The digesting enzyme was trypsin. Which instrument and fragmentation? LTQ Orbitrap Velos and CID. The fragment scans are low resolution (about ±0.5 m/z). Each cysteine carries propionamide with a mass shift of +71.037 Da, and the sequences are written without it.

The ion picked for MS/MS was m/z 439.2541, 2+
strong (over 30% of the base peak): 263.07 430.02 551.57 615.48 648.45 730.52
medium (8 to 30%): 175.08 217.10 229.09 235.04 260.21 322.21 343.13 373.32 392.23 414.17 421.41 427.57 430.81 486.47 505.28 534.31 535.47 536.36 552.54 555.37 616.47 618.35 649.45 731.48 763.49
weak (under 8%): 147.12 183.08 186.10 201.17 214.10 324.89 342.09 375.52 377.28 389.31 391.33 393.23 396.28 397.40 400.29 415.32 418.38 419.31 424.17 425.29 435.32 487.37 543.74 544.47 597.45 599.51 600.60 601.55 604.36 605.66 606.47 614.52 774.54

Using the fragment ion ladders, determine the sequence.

Precursor: m/z 439.2541; charge: 2+; neutral mass: 876.494 Da.

y ladder from the C-terminus, baseline water + proton = 19.018:
y1 147.12: +128.10 = K/Q
y2 260.21: +113.09 = L/I
y3 373.32: +113.11 = L/I
y4 486.47: +113.15 = L/I
y5 615.48: +129.01 = E
y6 730.52: +115.04 = D
Delta (MH+ - last y): 146.98 = F

b ions, from the N-terminus, starting at a proton (1.007):
b2 263.07: +262.06 = possibly D + F, or D + M(+15.99), or M + M, or V + Y (order not shown)
b3 392.23: +129.16 = E
b4 505.28: +113.05 = L/I
b5 618.35: +113.07 = L/I
Delta (MH+ - H2O - last b): 241.14 = possibly K/Q + L/I (order not shown)

The peptide comes out as FDEIILK, calculated mass 876.496 Da. The mass differences alone cannot distinguish L from I or K from Q.

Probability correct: 99%
Fragment assignments: 147.12 -> y1, 260.21 -> y2, 263.07 -> b2, 373.32 -> y3, 392.23 -> b3, 430.02 -> prec-H2O++, 486.47 -> y4, 505.28 -> b4, 597.45 -> y5-H2O, 615.48 -> y5, 616.47 -> y5 13C, 618.35 -> b5, 730.52 -> y6